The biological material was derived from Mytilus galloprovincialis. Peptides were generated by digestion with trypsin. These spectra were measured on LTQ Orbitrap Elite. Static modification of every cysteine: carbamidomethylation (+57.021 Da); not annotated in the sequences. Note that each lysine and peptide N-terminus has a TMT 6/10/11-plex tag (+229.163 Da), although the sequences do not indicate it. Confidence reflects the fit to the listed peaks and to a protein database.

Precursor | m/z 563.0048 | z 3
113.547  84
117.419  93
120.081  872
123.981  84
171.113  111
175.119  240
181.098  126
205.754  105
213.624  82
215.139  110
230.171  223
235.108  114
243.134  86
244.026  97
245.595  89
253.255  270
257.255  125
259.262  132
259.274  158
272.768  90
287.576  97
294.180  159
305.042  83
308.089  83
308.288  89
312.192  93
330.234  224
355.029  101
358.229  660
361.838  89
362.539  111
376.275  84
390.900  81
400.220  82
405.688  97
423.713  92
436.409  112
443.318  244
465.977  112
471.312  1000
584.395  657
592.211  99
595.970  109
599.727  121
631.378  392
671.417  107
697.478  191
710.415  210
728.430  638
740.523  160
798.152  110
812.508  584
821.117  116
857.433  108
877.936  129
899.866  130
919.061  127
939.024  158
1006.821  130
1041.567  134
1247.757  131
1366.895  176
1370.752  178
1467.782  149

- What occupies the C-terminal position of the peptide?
  R, arginine.

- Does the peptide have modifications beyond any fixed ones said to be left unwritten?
  No, nothing to report.

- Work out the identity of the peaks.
  175.119 y1, 631.378 y5, 728.430 y6, 358.229 b1, 471.312 b2, 584.395 b3, 697.478 b4, 812.508 b5, 400.220 y3-NH3, 710.415 y6-H2O, 330.234 a1, 443.318 a2, 215.139 int(TL), 243.134 int(IE), 294.180 int(PTL-H2O), 312.192 int(PTL), 120.081 imm F, 230.171 intact tag

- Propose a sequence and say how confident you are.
  #1 QILIDFPTLIER, very strong

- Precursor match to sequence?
  The mass error is +0.4 ppm, as the calculated m/z is 563.0046.

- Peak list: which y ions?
  y1, y5 and y6.

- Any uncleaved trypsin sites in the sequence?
  It has none.